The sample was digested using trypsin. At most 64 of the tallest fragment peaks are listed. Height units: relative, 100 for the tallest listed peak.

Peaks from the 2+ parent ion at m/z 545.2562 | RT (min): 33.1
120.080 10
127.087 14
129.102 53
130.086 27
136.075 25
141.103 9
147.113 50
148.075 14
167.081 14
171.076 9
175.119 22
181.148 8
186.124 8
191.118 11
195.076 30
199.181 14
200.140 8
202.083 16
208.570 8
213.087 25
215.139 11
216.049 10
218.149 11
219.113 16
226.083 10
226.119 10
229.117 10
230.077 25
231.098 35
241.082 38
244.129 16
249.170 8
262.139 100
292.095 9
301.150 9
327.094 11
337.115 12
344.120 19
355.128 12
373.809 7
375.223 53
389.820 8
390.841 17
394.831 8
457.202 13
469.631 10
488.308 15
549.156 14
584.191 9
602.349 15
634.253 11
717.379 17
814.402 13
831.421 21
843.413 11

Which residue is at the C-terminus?
Lysine (K).

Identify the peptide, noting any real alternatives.
1. EENDNILDK (prob. 99%)

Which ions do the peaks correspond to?
| m/z | ion |
|---|---|
| 129.102 | y1-H2O |
| 130.086 | y1-NH3 |
| 147.113 | y1 |
| 202.083 | internal-ND-CO |
| 229.117 | internal-LD |
| 230.077 | internal-ND |
| 231.098 | a2 |
| 241.082 | b2-H2O |
| 244.129 | y2-H2O |
| 262.139 | y2 |
| 344.120 | internal-NDN |
| 355.128 | b3-H2O |
| 375.223 | y3 |
| 457.202 | internal-NDNI |
| 488.308 | y4 |
| 584.191 | b5-H2O |
| 602.349 | y5 |
| 717.379 | y6 |
| 831.421 | y7 |

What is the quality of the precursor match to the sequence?
A theoretical m/z of 545.2566 puts the error at -0.7 ppm.

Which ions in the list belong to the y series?
y1, y2, y3, y4, y5, y6 and y7.

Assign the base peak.
m/z 262.139: y2, the last 2 residues (DK), charge 1+.

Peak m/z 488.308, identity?
The ion observed at m/z 488.308 is y4. It represents the last 4 residues (ILDK), charge 1+.